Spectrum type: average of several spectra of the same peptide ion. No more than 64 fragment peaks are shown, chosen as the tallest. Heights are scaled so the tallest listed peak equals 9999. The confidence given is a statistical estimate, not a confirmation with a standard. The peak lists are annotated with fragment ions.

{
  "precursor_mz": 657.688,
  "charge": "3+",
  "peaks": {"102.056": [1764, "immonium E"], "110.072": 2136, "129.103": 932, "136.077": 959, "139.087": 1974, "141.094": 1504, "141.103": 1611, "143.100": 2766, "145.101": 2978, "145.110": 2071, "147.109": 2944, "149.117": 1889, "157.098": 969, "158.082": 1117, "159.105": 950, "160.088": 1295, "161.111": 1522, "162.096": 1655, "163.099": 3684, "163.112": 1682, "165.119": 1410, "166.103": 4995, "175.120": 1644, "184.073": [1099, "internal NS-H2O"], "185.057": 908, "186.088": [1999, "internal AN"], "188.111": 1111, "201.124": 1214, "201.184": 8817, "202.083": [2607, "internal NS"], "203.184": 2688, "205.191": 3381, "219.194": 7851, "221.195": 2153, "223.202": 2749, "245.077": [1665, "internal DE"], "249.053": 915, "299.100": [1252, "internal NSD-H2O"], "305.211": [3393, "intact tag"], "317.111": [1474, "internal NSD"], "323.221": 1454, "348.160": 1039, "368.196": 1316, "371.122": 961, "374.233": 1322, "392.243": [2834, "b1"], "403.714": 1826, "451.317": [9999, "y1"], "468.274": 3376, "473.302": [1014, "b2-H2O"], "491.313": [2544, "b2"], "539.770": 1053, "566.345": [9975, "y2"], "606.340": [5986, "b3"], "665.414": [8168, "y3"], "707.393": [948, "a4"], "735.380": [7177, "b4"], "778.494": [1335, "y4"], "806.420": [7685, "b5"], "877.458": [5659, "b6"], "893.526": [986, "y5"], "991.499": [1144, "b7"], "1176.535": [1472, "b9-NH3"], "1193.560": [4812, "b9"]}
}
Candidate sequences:
1) [+304.2054]-SVDEAANSDIVDK[+304.2054]	0.99
PTMs: an iTRAQ 8-plex tag on the N-terminus and an iTRAQ 8-plex tag on K13; Elemental formula: C69[13C]14H139N21[15N]2O31; Calculated monoisotopic mass: 1970.0418 Da; Matched intensity: 50%; Bonds covered: 12 of 12; Protein match: ATP synthase subunit b (atpF, P0ABA0); Residues: 139-151; Residues whose order the peaks leave open: none

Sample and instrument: Organism of origin: Escherichia coli. Tandem mass spectra were obtained by HCD.